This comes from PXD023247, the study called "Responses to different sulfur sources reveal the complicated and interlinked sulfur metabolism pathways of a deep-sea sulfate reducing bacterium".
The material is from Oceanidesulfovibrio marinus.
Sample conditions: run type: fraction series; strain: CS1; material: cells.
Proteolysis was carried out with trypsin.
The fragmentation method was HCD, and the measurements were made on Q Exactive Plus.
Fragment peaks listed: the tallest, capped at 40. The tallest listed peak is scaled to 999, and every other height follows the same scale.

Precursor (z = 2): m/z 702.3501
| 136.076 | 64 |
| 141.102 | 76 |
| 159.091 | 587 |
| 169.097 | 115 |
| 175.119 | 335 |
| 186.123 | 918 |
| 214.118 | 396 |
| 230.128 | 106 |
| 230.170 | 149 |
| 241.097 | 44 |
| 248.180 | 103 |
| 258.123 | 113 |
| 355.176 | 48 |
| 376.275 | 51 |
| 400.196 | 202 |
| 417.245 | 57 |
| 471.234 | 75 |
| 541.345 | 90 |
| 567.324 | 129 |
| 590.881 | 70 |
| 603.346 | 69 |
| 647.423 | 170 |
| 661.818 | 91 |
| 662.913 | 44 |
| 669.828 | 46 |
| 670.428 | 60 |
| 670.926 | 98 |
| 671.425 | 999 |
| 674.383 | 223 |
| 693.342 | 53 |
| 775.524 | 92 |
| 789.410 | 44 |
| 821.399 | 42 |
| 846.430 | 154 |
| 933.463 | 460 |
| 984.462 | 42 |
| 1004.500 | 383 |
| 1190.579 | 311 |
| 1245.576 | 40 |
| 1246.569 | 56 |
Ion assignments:
175.119: y1
417.245: y3
603.346: y5
674.383: y6
789.410: y7
846.430: y8
933.463: y9
1004.500: y10
1190.579: y11
214.118: b2
400.196: b3
471.234: b4
186.123: a2
693.342: precursor-H2O++
230.128: internal WA-CO
258.123: internal WA
159.091: imm W
Best hit: NVWASGDASVLER, very strong, 99%
Calculated monoisotopic mass: 1402.6841 Da | Matched intensity: 62% | Bonds covered: 9 of 12 | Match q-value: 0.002 | Neutral mass: 1402.686 Da